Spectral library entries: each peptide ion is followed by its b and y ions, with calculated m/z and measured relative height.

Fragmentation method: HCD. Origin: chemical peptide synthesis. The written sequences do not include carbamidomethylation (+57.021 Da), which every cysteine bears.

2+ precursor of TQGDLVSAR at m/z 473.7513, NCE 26
- 175.12  3 (y1)
- 230.11  33 (b2)
- 246.16  2 (y2)
- 287.14  3 (b3)
- 333.19  13 (y3)
- 402.16  3 (b4)
- 423.23  4 (y8^2)
- 432.26  14 (y4)
- 515.25  1 (b5)
- 545.34  13 (y5)
- 614.31  1 (b6)
- 660.37  8 (y6)
- 717.39  100 (y7)
- 845.45  2 (y8)

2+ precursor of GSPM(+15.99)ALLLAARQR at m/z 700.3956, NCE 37
- 175.12  100 (y1)
- 242.11  9 (b3)
- 303.18  23 (y2)
- 460.19  11 (b5)
- 470.81  6 (y8^2)
- 506.32  34 (y9^2)
- 601.35  29 (y5)
- 628.37  25 (y11^2)
- 686.35  12 (b7)
- 714.44  52 (y6)
- 827.52  47 (y7)
- 940.61  30 (y8)
- 1011.64  19 (y9)

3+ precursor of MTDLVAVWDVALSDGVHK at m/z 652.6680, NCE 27
- 233.10  62 (b2)
- 348.12  55 (b3)
- 440.26  34 (y4)
- 461.21  43 (b4)
- 613.81  49 (y11^2)
- 631.31  35 (b6)
- 642.32  73 (y6)
- 663.35  29 (y12^2)
- 698.86  85 (y13^2)
- 748.40  64 (y14^2)
- 755.40  71 (y7)
- 804.94  47 (y15^2)
- 826.44  97 (y8)
- 862.45  100 (y16^2)
- 912.98  82 (y17^2)
- 925.51  39 (y9)
- 1040.54  69 (y10)
- 1226.62  78 (y11)
- 1325.68  36 (y12)